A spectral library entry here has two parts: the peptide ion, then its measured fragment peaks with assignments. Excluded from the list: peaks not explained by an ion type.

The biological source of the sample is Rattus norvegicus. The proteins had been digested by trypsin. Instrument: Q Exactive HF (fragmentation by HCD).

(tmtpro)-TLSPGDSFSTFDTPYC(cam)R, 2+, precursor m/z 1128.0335
120.081=10 (imm F)
136.076=9 (imm Y)
158.092=6 (y1-NH3)
175.119=30 (y1)
233.128=10 (int PY-CO)
261.123=8 (int PY)
270.108=15 (int PGD)
305.214=23 (whole tag)
318.123=22 (y2-NH3)
335.150=7 (y2)
357.140=9 (int SPGD)
378.267=18 (a1)
406.262=75 (b1)
421.154=7 (int PYC(cam))
481.187=6 (y3-NH3)
491.351=10 (a2)
501.335=9 (b2-H2O)
519.346=32 (b2)
578.239=17 (y4-NH3)
578.383=13 (a3)
588.367=11 (b3-H2O)
595.266=33 (y4)
606.378=41 (b3)
678.302=5 (y5-H2O)
679.284=9 (y5-NH3)
696.313=100 (y5)
875.479=9 (b6)
1380.590=10 (y11)
1381.591=16 (y11 M+1)
Confidence: firm

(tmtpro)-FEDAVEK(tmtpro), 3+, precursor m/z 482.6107
120.081=48 (imm F)
305.214=68 (whole tag)
424.287=35 (a1)
451.320=71 (y1)
452.283=98 (b1)
580.362=32 (y2)
581.324=16 (b2)
696.351=100 (b3)
767.389=27 (b4)
Confidence: firm

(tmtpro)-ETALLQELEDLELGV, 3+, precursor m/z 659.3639
157.097=8 (y2-H2O)
175.107=30 (y2)
305.214=24 (whole tag)
358.160=15 (int LED)
371.192=9 (int LQE)
434.256=13 (b1)
535.305=17 (b2)
578.346=11 (a3)
588.329=9 (b3-H2O)
606.341=73 (b3)
719.425=100 (b4)
832.507=34 (b5)
960.564=10 (b6)
Confidence: firm

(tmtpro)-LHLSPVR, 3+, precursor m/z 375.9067
158.093=8 (y1-NH3)
175.119=40 (y1)
278.182=4 (b2^2+)
305.214=100 (whole tag)
354.213=13 (y3-NH3)
371.240=14 (y3)
390.303=29 (a1)
418.298=74 (b1)
441.245=5 (y4-NH3)
458.272=28 (y4)
527.362=8 (a2)
555.357=11 (b2)
571.356=15 (y5)
708.413=4 (y6)
Confidence: firm

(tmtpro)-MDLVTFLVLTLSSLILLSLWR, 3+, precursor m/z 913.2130
120.081=100 (imm F)
159.092=13 (imm W)
175.119=19 (y1)
201.123=14 (int VT)
305.214=19 (whole tag)
361.199=11 (y2)
551.283=21 (b2)
561.314=22 (y4)
664.365=21 (b3)
763.435=42 (b4)
787.484=13 (y6)
846.470=55 (b5-H2O)
864.479=23 (b5)
993.541=21 (b6-H2O)
1011.548=18 (b6)
1100.680=14 (y9)
1187.712=21 (y10)
Confidence: firm